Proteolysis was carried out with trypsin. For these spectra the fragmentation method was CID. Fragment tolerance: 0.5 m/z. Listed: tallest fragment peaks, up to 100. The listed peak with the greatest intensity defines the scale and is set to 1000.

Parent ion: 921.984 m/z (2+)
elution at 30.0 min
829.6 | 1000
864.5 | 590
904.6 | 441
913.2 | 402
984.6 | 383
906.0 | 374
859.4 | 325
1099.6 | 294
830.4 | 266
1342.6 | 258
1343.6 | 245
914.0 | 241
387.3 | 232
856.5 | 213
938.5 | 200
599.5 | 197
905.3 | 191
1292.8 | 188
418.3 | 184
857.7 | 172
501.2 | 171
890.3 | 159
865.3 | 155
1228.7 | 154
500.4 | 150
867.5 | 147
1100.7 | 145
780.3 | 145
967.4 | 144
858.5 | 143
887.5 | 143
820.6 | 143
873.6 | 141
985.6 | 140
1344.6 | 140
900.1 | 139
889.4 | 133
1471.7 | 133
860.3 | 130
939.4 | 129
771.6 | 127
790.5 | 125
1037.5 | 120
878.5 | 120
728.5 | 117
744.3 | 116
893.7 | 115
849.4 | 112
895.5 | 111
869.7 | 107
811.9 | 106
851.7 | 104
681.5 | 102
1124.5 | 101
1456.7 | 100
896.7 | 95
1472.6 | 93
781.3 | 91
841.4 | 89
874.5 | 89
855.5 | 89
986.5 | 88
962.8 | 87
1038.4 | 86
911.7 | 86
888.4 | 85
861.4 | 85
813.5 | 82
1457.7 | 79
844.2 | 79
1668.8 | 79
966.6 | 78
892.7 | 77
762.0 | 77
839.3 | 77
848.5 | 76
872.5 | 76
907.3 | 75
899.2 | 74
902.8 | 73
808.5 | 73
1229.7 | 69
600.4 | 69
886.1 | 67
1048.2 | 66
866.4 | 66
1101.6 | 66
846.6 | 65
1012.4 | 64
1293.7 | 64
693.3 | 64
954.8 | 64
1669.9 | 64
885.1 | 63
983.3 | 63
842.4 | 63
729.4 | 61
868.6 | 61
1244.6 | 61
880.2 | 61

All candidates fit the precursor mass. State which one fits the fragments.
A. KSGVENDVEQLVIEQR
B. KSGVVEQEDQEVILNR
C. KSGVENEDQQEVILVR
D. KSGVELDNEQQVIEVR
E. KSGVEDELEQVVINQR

The answer is C. Looking at matched b and y ions, we get 9 for A, 8 for B, 17 for C, 10 for D and 9 for E.

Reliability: confident, 99%
Fragment matches: 387.3 = y3; 500.4 = y4; 599.5 = y5; 728.5 = y6; 856.5 = y7; 984.6 = y8; 1099.6 = y9; 1228.7 = y10; 1342.6 = y11; 1471.7 = y12; 501.2 = b5; 744.3 = b7; 859.4 = b8; 1244.6 = b11; 1456.7 = b13; 1668.8 = b15; 966.6 = y8-H2O; 841.4 = b8-H2O; 913.2 = p-H2O^2; 600.4 = y5 13C; 729.4 = y6 13C; 860.3 = b8 13C; 985.6 = y8 13C; 1100.7 = y9 13C; 1229.7 = y10 13C; 1457.7 = b13 13C; 1472.6 = y12 13C; 1669.9 = b15 13C